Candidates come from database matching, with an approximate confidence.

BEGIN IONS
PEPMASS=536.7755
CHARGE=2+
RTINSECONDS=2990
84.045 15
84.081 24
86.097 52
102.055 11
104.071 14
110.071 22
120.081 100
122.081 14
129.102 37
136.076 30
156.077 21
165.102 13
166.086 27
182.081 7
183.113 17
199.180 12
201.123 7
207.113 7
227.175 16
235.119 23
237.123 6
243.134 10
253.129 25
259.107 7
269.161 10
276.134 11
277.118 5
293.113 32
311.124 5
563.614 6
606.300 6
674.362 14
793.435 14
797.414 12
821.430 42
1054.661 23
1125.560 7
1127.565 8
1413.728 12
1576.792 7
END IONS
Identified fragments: y1 +H = 156.08, y2 +L = 269.16, y7 = 797.41, b2 +FQ = 276.13, b2-NH3 = 259.11, Imm-Q-NH3 = 84.05, Imm-L/I = 86.10, Imm-H = 110.07, Imm-F = 120.08
Rank 1: FQSDNLVLH 90%
Molecular formula: C48H73N13O15 | Monoisotopic mass: 1071.5349 Da | Error: +1.4 ppm | Explained intensity: 34% | Cleavages seen: 3 of 8 | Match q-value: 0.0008 | Source protein: ETS translocation variant 5 (ETV5, P41161) | Organism: Homo sapiens | Neutral mass: 1071.536 Da | Order taken from the database: F1-Q2, S3-V7

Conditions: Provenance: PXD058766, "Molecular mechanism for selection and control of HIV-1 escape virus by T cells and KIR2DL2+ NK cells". The study's record names Homo sapiens and Human immunodeficiency virus 1. The sample: strain: CD4.221-C*12:02; material: B lymphoblastoid cells; treatment: HIV-1 NL4-3 PolV472A infection; genotype: virus Pol V472A mutant; time: 3 days post infection; extract: HLA class I peptides (W6/32 immunoprecipitation); fraction: odd fraction pool. These are peptides measured without any protease digest. The instrument in this experiment was Q Exactive HF.